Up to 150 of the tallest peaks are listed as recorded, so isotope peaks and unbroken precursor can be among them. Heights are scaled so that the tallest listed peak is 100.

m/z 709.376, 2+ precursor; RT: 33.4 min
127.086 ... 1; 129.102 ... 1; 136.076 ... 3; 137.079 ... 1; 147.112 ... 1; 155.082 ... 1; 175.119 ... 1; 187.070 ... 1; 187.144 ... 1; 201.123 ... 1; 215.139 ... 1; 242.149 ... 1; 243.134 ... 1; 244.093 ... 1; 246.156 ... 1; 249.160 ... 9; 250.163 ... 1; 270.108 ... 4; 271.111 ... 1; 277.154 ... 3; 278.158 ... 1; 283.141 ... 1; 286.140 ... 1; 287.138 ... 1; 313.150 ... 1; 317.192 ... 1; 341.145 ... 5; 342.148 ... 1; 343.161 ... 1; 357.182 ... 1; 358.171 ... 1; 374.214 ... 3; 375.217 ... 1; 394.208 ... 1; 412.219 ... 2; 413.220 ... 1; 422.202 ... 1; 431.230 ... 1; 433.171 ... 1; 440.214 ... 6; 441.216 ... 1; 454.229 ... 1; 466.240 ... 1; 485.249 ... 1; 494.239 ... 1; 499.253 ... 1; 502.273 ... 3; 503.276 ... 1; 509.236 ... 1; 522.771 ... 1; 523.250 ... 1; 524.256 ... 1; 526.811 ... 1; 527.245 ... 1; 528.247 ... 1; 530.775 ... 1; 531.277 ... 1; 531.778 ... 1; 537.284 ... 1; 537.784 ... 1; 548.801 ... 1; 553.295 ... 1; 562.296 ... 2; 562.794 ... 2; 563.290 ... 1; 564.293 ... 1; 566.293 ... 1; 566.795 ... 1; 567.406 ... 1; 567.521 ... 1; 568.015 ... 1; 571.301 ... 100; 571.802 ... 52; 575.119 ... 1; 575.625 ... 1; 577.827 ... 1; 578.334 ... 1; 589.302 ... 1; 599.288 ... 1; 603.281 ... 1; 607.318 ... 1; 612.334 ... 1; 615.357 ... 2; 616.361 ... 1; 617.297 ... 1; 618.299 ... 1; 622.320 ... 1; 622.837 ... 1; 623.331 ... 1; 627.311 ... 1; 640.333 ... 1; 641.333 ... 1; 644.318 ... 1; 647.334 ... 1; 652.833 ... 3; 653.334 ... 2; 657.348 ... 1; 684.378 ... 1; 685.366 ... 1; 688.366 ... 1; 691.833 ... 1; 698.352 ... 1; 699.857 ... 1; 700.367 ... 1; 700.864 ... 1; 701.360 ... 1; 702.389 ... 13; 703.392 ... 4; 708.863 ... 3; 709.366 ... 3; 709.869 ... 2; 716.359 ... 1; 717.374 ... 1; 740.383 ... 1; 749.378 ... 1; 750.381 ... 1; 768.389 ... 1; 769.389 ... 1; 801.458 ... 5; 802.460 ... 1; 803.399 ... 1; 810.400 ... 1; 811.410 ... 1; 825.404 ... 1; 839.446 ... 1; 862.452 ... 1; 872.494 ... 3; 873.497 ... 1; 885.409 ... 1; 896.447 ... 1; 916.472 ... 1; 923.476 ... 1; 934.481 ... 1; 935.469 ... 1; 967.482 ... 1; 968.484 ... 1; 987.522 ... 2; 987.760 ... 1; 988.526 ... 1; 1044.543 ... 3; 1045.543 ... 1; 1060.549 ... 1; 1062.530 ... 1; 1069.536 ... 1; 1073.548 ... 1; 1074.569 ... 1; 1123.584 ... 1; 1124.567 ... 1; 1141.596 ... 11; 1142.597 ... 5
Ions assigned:
- y_1 +R, 175.119
- y_2 +A, 246.156
- y_3 +A, 317.192
- y_5 +QG, 502.273
- y_6 +L, 615.357
- y_7 +S, 702.389
- y_8 +V, 801.458
- y_9 +A, 872.494
- y_10 +D, 987.522
- y_11^2 +G, 522.771
- y_12 +P, 1141.596
- y_12^2, 571.301
- y_13^2 +Y, 652.833
- b_2 +LY, 277.154
- b_4 +PG, 431.230
- b_6 +DA, 617.297
- b_7 +V, 716.359
- b_8 +S, 803.399
- b_9 +L, 916.472
- b_10 +Q, 1044.543
- y_5-NH3, 485.249
- y_7-H2O, 684.378
- y_7-NH3, 685.366
- y_12-H2O, 1123.584
- y_12-NH3, 1124.567
- y_12-H2O^2, 562.296
- y_13-NH3^2, 644.318
- b_6-H2O, 599.288
- b_7-H2O, 698.352
- a_2, 249.160
- a_6, 589.302
- a_7, 688.366
- p-H2O^2, 700.367
- PG-CO internal, 127.086
- PG internal, 155.082
- DA internal, 187.070
- SL internal, 201.123
- LQ internal, 242.149
- GDA internal, 244.093
- PGD internal, 270.108
- DAV internal, 286.140
- PGDA internal, 341.145
- GDAV internal, 343.161
- YPGD internal, 433.171
- PGDAV internal, 440.214
- PGDAVS internal, 527.245
- imm Y, 136.076
- imm Y isotope, 137.079
- a_2 isotope, 250.163
- PGD internal isotope, 271.111
- b_2 isotope, 278.158
- PGDA internal isotope, 342.148
- PGDAV internal isotope, 441.216
- y_5 isotope, 503.276
- PGDAVS internal isotope, 528.247
- y_12-H2O^2 isotope, 562.794
- y_12^2 isotope, 571.802
- y_6 isotope, 616.361
- b_6 isotope, 618.299
- y_13^2 isotope, 653.334
- p-H2O^2 isotope, 700.864
- p-H2O^2 2nd isotope, 701.360
- y_7 isotope, 703.392
- y_8 isotope, 802.460
- y_9 isotope, 873.497
- y_10 isotope, 988.526
- b_10 isotope, 1045.543
- y_12 isotope, 1142.597
Rank 1: LYPGDAVSLQGAAR
Probability correct: 99%
Other possibilities: -
Chemical formula: C62H100N18O20
Calculated monoisotopic mass: 1416.7361 Da
Order not shown by the fragments: none

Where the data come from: Conditions of this sample: run type: standard. The method of fragmentation was HCD. Source: synthetic peptides.